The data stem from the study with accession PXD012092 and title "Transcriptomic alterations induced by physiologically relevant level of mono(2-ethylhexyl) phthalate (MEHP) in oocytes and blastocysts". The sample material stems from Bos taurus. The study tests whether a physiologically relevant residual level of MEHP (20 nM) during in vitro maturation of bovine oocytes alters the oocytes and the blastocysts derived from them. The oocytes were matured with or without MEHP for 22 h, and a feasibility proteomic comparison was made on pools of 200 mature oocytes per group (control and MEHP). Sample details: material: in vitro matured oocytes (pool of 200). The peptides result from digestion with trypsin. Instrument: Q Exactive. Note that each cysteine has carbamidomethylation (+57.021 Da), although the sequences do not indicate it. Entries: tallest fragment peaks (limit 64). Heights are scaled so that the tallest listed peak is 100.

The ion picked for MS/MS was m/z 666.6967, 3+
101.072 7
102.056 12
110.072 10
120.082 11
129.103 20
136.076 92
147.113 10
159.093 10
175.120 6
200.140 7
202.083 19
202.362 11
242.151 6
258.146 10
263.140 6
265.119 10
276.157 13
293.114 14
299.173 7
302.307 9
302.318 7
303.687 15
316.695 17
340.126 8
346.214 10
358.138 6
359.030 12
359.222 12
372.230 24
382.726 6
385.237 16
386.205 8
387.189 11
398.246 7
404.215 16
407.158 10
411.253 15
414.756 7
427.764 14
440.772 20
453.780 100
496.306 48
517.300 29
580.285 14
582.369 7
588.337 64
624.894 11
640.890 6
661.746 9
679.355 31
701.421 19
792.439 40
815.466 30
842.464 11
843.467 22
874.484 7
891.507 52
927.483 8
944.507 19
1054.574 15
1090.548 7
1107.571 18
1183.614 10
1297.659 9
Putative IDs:
1) SNIQHVLVYENLALQEK: very strong
Mods: none
Chemical formula: C89H144N24O28
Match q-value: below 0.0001
Taxon: Bos taurus
Neutral mass: 1997.068 Da
Peak identities:
- immonium Q, 101.072
- immonium E, 102.056
- immonium H, 110.072
- y1-H2O, 129.103
- immonium Y, 136.076
- y1, 147.113
- b2, 202.083
- int. IQ, 242.151
- y2-H2O, 258.146
- int. VY, 263.140
- int. YE-CO, 265.119
- y2, 276.157
- int. YE, 293.114
- int. NLA, 299.173
- y3-H2O, 386.205
- y3-NH3, 387.189
- y3, 404.215
- int. YEN, 407.158
- y4, 517.300
- b5, 580.285
- y5, 588.337
- b6, 679.355
- y6, 701.421
- b7, 792.439
- y7, 815.466
- y14++, 842.464
- b8-NH3, 874.484
- b8, 891.507
- y8-NH3, 927.483
- y8, 944.507
- b9, 1054.574
- y9-NH3, 1090.548
- y9, 1107.571
- b10, 1183.614
- b11, 1297.659